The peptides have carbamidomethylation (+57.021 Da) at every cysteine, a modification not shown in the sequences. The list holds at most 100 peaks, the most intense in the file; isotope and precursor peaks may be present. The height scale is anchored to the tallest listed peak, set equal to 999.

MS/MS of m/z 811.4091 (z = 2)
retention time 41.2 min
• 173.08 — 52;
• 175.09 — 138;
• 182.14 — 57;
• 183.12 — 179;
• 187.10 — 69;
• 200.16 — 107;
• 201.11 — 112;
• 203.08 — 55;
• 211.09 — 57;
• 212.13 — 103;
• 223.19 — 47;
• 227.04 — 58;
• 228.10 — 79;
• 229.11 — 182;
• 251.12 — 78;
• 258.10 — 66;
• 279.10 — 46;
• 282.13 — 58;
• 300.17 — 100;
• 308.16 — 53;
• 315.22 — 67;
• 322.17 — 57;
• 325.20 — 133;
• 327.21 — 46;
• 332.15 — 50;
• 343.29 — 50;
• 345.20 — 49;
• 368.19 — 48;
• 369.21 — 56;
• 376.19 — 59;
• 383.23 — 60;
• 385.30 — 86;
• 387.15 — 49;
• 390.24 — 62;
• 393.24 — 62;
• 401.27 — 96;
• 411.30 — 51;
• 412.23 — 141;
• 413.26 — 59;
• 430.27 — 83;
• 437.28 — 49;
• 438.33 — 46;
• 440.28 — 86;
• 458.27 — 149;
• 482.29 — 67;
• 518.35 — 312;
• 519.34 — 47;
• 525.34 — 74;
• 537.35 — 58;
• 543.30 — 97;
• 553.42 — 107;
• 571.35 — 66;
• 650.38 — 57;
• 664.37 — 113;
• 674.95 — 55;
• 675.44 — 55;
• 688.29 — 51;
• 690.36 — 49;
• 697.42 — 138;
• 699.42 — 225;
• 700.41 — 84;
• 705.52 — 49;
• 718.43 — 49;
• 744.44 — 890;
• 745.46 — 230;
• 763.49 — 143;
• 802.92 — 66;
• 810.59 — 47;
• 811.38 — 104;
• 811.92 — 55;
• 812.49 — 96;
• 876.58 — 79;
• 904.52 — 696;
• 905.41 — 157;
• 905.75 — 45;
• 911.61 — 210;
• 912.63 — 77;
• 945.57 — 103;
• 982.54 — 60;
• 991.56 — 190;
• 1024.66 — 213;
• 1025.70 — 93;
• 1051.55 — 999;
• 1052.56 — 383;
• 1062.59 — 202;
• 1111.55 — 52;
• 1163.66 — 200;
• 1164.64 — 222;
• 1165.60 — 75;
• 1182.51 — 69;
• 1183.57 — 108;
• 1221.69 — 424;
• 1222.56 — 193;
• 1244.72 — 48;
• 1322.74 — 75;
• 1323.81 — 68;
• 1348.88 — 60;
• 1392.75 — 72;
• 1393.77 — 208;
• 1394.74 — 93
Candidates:
  LDATGLFCPEPVFR | 0.99
Mods: only the fixed ones | Molecular formula: C74H112N18O21S | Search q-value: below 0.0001 | Organism: Nitrosopumilus maritimus | Precursor neutral mass: 1620.804 Da | Residues whose order the peaks leave open: L1-D2, P9-E10, P11-V12
Fragment assignments: y1+ (175.09); y2+ (322.17); y4+ (518.35); y6+ (744.44); y7+ (904.52); y8+ (1051.55); y9+ (1164.64); y10+ (1221.69); y11+ (1322.74); y12+ (1393.77); y12++ (697.42); b2+ (229.11); b3+ (300.17); b4+ (401.27); b5+ (458.27); b6+ (571.35); b7+ (718.43); b2-H2O+ (211.09); b2-NH3+ (212.13); b3-H2O+ (282.13); b4-H2O+ (383.23); b5-H2O+ (440.28); b6-H2O+ (553.42); b11-H2O+ (1183.57); a2+ (201.11); a5+ (430.27); a6+ (543.30); y4+ iso1 (519.34); y6+ iso1 (745.46); y7+ iso1 (905.41); y8+ iso1 (1052.56); y9+ iso1 (1165.60); y10+ iso1 (1222.56); y11+ iso1 (1323.81); y12+ iso1 (1394.74)

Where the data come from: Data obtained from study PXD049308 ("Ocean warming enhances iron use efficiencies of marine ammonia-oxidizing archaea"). The sample is from Nitrosopumilus maritimus SCM1. Experimental condition: strain: SCM1; material: whole cells; medium: trace metal clean medium with 1 mM ammonia. Peptides were generated by digestion with trypsin. Instrument for these spectra: Orbitrap Fusion. Fragments were measured at unit resolution, so match them within 0.5 m/z.